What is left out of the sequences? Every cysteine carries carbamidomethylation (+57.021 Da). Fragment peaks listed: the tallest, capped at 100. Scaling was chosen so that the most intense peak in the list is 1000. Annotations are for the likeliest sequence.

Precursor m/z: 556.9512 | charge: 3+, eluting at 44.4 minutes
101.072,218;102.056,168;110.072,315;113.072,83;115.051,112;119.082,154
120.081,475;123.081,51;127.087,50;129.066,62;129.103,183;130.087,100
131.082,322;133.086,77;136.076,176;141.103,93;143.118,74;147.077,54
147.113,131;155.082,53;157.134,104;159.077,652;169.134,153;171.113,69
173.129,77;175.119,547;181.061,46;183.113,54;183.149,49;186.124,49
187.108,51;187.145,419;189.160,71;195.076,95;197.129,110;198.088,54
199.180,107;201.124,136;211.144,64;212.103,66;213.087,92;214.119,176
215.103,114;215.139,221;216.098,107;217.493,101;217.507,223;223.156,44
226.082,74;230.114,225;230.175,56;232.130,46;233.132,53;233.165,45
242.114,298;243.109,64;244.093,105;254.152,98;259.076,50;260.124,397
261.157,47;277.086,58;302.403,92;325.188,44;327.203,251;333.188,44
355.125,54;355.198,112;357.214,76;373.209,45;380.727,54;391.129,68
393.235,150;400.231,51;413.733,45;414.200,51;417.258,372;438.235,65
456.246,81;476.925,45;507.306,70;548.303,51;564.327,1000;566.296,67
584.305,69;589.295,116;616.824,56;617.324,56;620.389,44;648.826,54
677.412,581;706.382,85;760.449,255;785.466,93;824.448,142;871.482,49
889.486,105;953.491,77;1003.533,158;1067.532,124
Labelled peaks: 564.327 is y3 | 159.077 is b2 | 677.412 is y4 | 175.119 is y1 | 120.081 is imm(F) | 187.145 is TL-28 internal | 260.124 is b3 | 417.258 is y2 | 131.082 is a2 | 242.114 is b3-18 | 760.449 is y5-64 | 230.114 is TQ internal | 215.139 is TL internal | 101.072 is imm(Q) | 102.056 is imm(E) | 1003.533 is y7-64 | 824.448 is y5 | 1067.532 is y7 | 589.295 is y8-18(2+) | 355.198 is b4-18 | 197.129 is TL-18 internal | 216.098 is NE-28 internal | 889.486 is y6-64 | 244.093 is NE internal | 456.246 is b5-18 | 953.491 is y6 | 226.082 is NE-18 internal | 584.305 is b6-18 | 391.129 is NEM(ox) internal | 212.103 is TQ-18 internal | 243.109 is QN internal | 277.086 is EM(ox) internal | 617.324 is y9-64(2+) iso1 | 616.824 is y9-64(2+) | 648.826 is y9(2+) | 400.231 is y2-17 | 259.076 is EM(ox)-18 internal | 232.130 is a3 | 373.209 is b4
Candidates:
1) TGTLTQNEM(ox)IFK(gg)R [99%]
Molecular formula: C70H117N21O24S
Monoisotopic mass: 1667.8301 Da
Backbone bonds with an ion: 10 of 12
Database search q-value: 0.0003
Neutral mass: 1667.832 Da
Stretches of unproven order: T1-G2, T5-Q6

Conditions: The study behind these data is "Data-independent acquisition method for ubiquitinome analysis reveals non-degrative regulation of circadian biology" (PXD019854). Organism: Homo sapiens. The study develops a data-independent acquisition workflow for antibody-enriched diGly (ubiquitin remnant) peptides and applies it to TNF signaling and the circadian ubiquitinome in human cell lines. Sample details: strain: U2OS; material: cells; treatment: MG132 (proteasome inhibitor); dose: 10 µM; time: 4 h; medium: DMEM with 10% fetal bovine serum; extract: diGly (K-ε-GG) antibody enrichment; fraction: pool P2. Cleaved with trypsin. Recorded with HCD fragmentation (instrument: Q Exactive).